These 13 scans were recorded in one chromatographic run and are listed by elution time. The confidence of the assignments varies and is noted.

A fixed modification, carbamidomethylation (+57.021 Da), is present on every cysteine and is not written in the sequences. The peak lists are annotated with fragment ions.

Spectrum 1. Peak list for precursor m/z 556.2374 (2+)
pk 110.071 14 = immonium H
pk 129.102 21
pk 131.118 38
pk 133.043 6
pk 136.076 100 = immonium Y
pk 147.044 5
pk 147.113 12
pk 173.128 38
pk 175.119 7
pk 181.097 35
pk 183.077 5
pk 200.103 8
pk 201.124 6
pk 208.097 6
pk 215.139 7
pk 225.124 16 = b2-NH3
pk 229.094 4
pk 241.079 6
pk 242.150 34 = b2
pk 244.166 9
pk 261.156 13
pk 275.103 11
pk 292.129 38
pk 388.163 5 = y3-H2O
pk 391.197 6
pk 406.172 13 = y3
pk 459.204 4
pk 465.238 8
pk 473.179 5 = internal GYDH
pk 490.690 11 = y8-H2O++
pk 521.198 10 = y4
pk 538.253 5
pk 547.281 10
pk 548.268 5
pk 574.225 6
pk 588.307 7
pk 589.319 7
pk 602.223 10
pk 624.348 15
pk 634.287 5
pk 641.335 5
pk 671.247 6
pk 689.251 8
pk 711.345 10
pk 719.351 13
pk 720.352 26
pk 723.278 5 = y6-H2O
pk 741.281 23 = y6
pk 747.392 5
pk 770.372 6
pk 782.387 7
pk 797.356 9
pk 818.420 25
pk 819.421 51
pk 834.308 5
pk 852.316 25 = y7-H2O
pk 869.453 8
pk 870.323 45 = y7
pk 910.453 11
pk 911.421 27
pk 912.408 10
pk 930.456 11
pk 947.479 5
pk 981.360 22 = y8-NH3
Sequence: LQEGYDHSY
Estimated confidence: almost certain
Alternatives: n/a

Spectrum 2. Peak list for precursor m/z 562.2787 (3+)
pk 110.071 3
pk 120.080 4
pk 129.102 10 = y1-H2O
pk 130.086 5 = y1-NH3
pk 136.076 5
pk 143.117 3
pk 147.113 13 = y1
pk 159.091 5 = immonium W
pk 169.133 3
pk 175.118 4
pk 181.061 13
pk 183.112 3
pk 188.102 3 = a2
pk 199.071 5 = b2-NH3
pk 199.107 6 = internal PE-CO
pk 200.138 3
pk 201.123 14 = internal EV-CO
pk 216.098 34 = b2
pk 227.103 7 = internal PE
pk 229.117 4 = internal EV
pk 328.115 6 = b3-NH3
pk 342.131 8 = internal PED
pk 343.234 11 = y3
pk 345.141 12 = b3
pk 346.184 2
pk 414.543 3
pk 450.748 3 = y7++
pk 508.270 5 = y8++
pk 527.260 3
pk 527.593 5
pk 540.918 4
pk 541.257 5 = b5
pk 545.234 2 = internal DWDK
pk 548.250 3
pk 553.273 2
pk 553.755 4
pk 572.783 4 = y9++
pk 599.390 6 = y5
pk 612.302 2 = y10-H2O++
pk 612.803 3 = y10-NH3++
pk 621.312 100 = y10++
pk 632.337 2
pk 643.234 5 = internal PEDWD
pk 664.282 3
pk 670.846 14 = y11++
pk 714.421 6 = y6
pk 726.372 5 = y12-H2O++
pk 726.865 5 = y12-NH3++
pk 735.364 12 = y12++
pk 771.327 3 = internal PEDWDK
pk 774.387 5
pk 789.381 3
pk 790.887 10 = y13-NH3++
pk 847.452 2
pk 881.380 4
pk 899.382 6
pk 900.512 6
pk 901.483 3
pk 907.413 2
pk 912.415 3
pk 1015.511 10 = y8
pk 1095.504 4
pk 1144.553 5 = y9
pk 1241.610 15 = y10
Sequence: SQEVPEDWDKQPVK
Estimated confidence: almost certain
Alternatives: n/a

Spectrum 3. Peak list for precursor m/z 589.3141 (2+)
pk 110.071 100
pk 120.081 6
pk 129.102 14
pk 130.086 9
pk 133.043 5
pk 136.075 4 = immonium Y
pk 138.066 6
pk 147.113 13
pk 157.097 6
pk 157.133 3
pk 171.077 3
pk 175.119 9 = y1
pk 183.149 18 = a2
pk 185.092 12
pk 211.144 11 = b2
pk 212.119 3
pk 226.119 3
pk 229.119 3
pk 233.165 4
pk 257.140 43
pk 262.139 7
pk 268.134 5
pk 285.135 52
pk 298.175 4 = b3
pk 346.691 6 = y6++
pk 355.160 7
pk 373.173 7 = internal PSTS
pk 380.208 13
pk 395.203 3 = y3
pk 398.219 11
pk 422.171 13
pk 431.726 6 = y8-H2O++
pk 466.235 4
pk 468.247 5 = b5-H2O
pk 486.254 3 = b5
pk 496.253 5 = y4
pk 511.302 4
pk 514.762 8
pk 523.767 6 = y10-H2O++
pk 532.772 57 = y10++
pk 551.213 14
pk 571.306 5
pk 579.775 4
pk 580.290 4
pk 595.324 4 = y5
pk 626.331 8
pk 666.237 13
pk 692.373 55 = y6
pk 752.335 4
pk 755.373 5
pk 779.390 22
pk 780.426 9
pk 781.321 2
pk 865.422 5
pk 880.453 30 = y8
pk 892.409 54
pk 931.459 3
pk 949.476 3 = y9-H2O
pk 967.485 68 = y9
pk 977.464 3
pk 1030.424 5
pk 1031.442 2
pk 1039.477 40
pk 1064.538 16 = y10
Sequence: LPSTSPVTGYR
Estimated confidence: almost certain
Alternatives: n/a

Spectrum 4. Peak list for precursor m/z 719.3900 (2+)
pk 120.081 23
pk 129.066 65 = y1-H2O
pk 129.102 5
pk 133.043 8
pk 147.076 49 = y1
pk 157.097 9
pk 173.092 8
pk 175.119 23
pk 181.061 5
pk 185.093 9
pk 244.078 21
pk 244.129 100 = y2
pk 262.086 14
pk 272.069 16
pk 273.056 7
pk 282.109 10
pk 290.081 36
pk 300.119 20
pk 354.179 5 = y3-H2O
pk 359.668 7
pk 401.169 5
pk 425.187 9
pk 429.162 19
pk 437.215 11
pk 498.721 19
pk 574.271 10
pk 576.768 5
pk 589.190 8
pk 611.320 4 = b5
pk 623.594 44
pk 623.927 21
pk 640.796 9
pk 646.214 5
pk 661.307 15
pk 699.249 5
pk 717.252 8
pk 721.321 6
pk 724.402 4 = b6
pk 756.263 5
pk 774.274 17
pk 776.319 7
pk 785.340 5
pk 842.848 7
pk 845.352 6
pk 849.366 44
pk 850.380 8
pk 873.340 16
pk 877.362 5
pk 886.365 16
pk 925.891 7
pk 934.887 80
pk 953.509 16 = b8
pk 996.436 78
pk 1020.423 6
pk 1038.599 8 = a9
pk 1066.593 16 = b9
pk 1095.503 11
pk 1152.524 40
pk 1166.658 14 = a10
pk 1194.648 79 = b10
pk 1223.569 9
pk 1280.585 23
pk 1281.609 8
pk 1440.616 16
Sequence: LRPEDITQIQPQ
Estimated confidence: almost certain
Alternatives: n/a

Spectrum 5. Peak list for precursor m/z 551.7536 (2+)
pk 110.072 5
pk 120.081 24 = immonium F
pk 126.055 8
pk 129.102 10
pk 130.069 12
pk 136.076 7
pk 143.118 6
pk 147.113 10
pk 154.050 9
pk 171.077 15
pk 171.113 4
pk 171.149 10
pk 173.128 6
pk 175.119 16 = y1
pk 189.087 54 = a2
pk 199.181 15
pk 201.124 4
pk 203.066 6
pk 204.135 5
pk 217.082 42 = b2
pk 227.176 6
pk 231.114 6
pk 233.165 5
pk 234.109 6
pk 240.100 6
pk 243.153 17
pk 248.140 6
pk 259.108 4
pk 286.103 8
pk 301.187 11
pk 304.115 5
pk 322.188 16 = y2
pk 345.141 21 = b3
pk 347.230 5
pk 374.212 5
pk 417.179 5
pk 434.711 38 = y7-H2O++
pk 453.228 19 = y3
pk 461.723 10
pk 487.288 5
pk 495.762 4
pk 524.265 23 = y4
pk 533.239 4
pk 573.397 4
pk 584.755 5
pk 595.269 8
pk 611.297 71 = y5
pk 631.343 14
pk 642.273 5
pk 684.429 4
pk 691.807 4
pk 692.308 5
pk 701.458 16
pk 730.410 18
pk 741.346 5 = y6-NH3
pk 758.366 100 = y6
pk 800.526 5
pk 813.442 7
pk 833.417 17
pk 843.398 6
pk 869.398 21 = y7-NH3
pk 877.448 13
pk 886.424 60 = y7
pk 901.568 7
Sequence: SEQFSAMFR
Estimated confidence: almost certain
Alternatives: n/a

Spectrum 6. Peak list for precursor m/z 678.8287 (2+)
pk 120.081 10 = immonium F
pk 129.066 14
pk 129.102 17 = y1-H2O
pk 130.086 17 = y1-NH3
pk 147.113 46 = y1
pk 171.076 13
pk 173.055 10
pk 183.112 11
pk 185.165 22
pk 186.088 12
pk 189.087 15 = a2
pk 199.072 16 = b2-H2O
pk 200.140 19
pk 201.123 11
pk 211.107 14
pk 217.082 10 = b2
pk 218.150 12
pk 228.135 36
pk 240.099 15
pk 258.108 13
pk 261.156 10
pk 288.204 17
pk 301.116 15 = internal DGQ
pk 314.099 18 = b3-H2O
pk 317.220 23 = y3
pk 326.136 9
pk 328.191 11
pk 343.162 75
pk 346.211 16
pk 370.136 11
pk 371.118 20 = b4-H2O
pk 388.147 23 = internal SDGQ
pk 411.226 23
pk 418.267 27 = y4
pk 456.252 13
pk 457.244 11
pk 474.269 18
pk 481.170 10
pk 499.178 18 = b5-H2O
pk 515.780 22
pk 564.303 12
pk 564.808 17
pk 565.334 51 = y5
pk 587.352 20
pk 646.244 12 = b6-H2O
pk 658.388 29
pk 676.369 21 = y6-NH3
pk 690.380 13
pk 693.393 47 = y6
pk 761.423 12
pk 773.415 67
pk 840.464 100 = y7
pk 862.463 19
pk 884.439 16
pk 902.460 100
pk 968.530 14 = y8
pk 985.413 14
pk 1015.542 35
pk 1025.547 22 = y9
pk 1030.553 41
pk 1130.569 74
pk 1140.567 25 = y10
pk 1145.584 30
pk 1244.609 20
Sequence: ESDGQFQFTGIK
Estimated confidence: almost certain
Alternatives: n/a

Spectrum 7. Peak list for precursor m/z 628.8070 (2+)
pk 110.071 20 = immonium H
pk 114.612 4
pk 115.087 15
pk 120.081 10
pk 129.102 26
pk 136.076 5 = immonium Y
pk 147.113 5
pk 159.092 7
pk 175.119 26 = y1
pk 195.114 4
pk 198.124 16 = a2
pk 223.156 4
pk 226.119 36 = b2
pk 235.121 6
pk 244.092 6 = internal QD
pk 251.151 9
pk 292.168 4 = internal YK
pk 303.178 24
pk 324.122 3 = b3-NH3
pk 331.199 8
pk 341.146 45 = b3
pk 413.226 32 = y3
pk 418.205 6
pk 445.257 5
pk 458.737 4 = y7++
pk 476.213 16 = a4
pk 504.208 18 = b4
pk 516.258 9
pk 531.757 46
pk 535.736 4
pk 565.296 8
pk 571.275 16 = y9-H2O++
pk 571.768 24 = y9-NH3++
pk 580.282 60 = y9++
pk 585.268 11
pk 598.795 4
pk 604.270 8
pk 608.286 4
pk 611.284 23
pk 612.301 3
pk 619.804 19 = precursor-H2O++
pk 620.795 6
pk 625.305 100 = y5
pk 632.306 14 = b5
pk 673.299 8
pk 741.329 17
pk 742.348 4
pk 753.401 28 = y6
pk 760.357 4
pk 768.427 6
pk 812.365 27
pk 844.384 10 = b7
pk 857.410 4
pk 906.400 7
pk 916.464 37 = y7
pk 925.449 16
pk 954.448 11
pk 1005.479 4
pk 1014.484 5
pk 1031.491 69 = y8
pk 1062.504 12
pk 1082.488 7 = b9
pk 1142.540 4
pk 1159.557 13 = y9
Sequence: PQDYKPDTHR
Estimated confidence: almost certain
Alternatives: n/a

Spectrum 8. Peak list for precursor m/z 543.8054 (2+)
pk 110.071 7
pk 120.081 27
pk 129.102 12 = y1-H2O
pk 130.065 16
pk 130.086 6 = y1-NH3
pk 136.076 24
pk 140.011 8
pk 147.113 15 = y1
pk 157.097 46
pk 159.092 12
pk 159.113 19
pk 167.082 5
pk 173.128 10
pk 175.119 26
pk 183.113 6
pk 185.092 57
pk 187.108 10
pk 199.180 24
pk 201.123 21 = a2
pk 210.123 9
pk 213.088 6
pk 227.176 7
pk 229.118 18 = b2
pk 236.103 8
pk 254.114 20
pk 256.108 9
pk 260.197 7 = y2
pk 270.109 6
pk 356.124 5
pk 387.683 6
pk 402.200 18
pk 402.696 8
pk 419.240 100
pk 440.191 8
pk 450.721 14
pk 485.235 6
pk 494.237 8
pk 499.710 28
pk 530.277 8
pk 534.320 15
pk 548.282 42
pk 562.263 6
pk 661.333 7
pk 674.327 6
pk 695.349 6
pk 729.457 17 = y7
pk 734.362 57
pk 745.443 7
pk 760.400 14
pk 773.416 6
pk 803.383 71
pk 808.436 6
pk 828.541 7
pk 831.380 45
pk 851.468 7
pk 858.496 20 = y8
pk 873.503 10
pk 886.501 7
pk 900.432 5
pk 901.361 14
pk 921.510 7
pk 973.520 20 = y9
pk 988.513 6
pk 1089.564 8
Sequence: LDEGDIALLK
Estimated confidence: highly likely
Alternatives: n/a

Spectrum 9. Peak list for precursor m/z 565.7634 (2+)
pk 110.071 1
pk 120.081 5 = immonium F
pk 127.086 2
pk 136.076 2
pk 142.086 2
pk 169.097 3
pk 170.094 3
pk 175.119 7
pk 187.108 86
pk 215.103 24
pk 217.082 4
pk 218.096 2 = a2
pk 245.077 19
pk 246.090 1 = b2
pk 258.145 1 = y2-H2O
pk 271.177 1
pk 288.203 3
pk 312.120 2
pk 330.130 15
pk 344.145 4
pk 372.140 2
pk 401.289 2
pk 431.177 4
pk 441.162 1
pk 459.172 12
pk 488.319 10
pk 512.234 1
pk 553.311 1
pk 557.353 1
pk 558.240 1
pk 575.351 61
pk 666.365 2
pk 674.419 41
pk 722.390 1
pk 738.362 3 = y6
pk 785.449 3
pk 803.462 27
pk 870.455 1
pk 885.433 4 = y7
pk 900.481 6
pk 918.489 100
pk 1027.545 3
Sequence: NMFSFEVEK
Estimated confidence: less likely
Alternatives: n/a

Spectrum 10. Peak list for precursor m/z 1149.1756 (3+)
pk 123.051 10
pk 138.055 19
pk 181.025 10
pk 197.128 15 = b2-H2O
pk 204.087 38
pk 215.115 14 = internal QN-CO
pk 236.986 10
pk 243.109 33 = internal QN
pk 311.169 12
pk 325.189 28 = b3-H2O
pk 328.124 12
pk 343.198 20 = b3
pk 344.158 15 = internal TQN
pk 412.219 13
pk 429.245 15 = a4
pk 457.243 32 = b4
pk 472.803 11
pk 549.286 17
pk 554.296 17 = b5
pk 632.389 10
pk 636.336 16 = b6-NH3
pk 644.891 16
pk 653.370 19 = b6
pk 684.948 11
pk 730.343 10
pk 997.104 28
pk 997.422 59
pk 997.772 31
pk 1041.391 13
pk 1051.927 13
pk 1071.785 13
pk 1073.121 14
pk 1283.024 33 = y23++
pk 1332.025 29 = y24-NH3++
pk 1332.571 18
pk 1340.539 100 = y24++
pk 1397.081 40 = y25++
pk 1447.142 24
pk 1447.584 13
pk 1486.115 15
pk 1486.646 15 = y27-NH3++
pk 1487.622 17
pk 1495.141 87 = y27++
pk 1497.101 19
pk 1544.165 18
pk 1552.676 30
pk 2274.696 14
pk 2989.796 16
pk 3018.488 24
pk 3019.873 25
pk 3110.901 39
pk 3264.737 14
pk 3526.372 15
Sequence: ITQNPVIN(+0.98)GNVTLSDGHSNAEEDMEDDTSWR
Estimated confidence: about even
Alternatives: ITQNPVINGNVTLSDGHSN(+0.98)AEEDMEDDTSWR [less likely]
Same sequence; the site is what is uncertain.

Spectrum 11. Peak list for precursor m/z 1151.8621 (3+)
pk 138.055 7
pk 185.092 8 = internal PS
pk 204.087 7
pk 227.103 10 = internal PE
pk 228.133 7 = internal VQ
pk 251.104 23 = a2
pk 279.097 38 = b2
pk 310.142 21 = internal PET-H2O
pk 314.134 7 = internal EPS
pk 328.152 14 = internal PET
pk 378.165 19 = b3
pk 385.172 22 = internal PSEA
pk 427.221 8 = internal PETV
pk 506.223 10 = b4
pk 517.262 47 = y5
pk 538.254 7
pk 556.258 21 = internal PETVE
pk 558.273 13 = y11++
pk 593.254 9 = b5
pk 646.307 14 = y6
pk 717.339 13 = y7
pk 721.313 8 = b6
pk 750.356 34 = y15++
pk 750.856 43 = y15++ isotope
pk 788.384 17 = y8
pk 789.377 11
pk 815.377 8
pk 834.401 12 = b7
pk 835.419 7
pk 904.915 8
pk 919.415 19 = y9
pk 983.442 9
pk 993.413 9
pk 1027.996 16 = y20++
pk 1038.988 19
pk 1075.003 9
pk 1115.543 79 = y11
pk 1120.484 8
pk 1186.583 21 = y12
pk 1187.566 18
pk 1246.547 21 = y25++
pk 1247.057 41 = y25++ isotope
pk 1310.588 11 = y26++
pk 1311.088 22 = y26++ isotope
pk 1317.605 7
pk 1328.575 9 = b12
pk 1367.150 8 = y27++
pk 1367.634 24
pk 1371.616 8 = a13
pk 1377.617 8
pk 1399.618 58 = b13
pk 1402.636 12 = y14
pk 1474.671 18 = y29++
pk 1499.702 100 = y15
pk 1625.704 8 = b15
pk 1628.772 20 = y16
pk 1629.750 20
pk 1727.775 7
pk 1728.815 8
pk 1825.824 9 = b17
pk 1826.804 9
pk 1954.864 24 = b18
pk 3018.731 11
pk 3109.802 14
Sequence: DYVQSQLQGSEAAPETVEPSEAPVMAAEPTGDK with a sodium ion in place of a proton (+21.982 Da); the site is not settled
Estimated confidence: highly likely
Alternatives: n/a

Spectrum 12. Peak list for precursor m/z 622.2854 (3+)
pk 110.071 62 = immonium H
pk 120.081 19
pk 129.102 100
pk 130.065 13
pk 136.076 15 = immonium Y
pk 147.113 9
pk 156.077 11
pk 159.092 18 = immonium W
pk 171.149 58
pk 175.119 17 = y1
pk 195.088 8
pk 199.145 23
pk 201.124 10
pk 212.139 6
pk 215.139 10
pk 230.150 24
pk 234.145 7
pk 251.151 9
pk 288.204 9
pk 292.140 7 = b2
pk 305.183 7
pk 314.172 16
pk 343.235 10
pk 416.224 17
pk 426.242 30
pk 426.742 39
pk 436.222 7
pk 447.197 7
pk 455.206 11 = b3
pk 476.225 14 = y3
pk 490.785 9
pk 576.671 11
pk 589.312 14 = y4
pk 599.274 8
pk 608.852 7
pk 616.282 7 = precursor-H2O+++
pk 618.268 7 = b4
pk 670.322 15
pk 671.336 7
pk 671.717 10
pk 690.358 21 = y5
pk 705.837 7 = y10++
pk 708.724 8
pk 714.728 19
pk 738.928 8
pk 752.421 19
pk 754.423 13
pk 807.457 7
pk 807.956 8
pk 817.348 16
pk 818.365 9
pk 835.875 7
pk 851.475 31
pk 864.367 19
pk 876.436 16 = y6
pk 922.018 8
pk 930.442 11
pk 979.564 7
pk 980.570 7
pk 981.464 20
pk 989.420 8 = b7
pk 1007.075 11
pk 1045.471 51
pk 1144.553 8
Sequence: (+26.02)-HQYYNQEWTLWDR
Estimated confidence: more likely than not
Alternatives: n/a

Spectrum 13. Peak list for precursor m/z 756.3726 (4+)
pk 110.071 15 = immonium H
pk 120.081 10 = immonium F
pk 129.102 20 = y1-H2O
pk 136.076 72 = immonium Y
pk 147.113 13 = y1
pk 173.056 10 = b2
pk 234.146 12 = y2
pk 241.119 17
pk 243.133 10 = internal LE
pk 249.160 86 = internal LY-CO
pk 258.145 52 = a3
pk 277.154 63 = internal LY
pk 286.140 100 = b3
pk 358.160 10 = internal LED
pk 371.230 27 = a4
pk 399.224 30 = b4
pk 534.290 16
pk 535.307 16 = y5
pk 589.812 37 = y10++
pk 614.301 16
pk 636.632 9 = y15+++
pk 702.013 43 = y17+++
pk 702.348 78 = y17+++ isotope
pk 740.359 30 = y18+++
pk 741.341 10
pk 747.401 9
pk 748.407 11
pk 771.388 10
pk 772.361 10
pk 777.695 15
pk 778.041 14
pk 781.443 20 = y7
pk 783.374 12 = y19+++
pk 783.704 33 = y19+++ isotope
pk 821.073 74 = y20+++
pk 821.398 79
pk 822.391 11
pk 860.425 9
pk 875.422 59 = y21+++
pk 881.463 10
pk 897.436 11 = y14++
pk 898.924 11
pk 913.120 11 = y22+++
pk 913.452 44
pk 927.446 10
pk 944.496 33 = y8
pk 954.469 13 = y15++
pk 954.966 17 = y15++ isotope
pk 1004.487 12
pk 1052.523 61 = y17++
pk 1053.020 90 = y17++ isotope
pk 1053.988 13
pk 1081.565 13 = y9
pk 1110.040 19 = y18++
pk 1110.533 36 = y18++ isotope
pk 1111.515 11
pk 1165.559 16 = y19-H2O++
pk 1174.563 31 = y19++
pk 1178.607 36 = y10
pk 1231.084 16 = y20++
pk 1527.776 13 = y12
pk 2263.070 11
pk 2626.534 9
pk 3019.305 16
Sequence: N(+0.98)GILYLEDPVNHEWYPHYFVLTSSK
Estimated confidence: highly likely
Alternatives: n/a

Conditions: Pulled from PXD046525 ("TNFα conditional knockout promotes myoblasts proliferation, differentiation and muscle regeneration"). The origin of the sample is Mus musculus. Sample conditions: material: primary myoblasts; genotype: floxed control (Tnf flox); time: 2 days differentiation; extract: cytoplasmic protein fraction. enzyme=trypsin. How were the spectra acquired? On Orbitrap Exploris 480, using HCD.